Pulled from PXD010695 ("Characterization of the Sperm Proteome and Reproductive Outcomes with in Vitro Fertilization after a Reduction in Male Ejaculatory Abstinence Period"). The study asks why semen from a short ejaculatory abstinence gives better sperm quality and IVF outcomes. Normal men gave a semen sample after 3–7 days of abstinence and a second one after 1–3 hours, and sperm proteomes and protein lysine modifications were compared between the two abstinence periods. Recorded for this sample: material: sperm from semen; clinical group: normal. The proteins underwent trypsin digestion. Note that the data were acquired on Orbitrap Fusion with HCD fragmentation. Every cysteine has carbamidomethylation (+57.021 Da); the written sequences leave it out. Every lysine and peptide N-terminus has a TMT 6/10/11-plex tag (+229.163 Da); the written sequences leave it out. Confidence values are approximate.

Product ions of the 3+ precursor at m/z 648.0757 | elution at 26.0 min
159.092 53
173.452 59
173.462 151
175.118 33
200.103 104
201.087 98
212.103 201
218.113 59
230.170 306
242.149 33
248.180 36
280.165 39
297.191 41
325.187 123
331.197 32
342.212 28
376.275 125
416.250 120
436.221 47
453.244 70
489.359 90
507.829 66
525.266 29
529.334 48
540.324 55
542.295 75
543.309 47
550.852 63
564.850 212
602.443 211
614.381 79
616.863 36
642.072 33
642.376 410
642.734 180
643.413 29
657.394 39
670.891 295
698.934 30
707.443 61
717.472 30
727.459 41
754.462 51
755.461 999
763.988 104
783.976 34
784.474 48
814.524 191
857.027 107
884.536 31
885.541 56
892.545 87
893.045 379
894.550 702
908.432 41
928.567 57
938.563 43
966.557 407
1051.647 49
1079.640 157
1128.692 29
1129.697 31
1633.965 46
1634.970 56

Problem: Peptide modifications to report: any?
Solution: Negative.

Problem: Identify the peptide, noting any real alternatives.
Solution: WIQKNPDLLK
Certainty: 99%

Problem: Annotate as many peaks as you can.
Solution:
- 230.170: tag ion
- 670.891: b7++
- 564.850: b5++
- 602.443: y3
- 814.524: y5
- 376.275: y1
- 416.250: b1
- 763.988: y9++
- 489.359: y2
- 507.829: b4++
- 707.443: y8++
- 928.567: y6
- 159.092: immonium W
- 529.334: b2
- 784.474: b9++ 13C
- 657.394: b3
- 783.976: b9++
- 642.072: precursor-H2O+++
- 1129.697: b5 13C
- 698.934: y8-NH3++
- 717.472: y4
- 643.413: y7++
- 1128.692: b5

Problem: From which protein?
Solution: Protein Flattop (CFAP126, Q5VTH2), residues 95 to 104.

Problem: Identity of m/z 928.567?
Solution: m/z: 928.567 | Ion: y6 | Description: the last 6 residues (NPDLLK), charge 1+

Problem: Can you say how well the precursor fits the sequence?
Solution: Referenced to the computed m/z of 648.0746, the error is +1.7 ppm.